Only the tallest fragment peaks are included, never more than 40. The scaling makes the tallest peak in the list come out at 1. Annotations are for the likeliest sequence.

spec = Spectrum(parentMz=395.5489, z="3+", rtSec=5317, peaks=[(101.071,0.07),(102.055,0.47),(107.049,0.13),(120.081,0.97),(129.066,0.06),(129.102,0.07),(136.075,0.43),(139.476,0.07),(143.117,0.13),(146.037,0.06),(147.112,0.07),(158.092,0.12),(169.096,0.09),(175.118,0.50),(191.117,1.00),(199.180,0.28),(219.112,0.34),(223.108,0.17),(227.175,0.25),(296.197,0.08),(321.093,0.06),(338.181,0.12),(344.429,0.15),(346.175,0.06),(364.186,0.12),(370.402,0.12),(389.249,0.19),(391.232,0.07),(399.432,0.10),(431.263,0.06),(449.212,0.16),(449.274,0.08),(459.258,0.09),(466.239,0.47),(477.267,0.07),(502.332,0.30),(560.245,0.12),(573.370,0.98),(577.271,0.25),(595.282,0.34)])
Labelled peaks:
mz,ion
175.118,y1
338.181,y2
466.239,y3
595.282,y4
227.175,b2
477.267,b4
158.092,y1-17
449.212,y3-17
577.271,y4-18
346.175,y5-17(2+)
296.197,b3-18
459.258,b4-18
199.180,a2
449.274,a4
364.186,internal-LSY
101.071,Imm-Q
102.055,Imm-E
136.075,Imm-Y
Proposed sequence: ILSYLEQYR (confidence 99%)
Precursor error: +1.0 ppm; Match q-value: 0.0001; From protein: Primer terminal protein (3, P03681); Protein positions: 247-255

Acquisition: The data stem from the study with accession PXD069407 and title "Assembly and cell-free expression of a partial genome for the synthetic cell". Recorded for this sample: material: cell-free expression reaction (PURE system); time: 16 h at 37 °C; extract: tryptic digest. Peptides were produced with trypsin as the protease. Acquisition was done on Q Exactive.